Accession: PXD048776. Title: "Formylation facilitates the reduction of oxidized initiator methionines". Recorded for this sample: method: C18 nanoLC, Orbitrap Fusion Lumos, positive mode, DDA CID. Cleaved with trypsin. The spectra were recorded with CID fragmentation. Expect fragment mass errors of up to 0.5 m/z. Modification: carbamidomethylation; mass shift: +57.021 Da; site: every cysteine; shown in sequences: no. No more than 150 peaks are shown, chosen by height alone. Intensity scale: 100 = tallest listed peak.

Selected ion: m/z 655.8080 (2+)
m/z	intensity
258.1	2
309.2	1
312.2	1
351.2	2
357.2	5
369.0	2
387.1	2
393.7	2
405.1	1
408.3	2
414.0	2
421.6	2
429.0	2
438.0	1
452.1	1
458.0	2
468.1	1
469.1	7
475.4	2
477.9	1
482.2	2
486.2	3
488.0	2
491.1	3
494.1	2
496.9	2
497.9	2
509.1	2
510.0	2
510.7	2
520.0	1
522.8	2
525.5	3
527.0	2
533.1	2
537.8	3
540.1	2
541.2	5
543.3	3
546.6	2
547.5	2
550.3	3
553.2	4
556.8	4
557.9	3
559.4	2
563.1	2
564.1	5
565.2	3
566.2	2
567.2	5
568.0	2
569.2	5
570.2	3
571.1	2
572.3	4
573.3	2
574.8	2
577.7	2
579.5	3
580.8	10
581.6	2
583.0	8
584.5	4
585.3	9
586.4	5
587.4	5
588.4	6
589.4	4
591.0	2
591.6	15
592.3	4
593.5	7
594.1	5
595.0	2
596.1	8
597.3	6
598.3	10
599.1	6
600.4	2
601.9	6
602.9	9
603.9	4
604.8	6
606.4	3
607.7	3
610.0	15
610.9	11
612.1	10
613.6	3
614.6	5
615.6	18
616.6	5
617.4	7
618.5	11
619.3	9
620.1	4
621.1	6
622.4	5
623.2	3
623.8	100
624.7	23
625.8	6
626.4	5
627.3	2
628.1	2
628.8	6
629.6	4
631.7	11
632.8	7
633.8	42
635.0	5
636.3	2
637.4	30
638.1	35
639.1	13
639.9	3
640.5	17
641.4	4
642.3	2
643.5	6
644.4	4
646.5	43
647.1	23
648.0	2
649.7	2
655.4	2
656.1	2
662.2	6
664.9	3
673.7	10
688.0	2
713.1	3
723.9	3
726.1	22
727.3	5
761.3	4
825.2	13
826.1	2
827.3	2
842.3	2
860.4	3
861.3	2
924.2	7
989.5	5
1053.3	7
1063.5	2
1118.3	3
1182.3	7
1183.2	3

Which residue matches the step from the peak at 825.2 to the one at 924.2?
Peak-to-peak difference 99.0; matches valine (V), residue mass 99.1.

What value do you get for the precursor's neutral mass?
1309.601 Da, from (m/z − 1.00728) × 2.

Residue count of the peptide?
A total of 11 residues.

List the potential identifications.
KEEVVGAEM[+15.9949]M[+15.9949]R
Reliability: confident

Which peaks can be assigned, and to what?
258.1 b_2, 387.1 b_3, 486.2 b_4, 567.2 b_5-H2O, 568.0 b_5-H2O isotope, 585.3 b_5, 586.4 b_5 isotope, 591.6 y_10++, 598.3 y_4, 646.5 p-H2O++, 726.1 y_6, 727.3 y_6 isotope, 825.2 y_7, 826.1 y_7 isotope, 842.3 b_8, 924.2 y_8, 989.5 b_9, 1053.3 y_9, 1118.3 b_10-H2O

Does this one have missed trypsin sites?
The count is 1, after K1.

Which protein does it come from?
Protein translocase subunit SecA (secA, Q8X996), residues 750 to 760.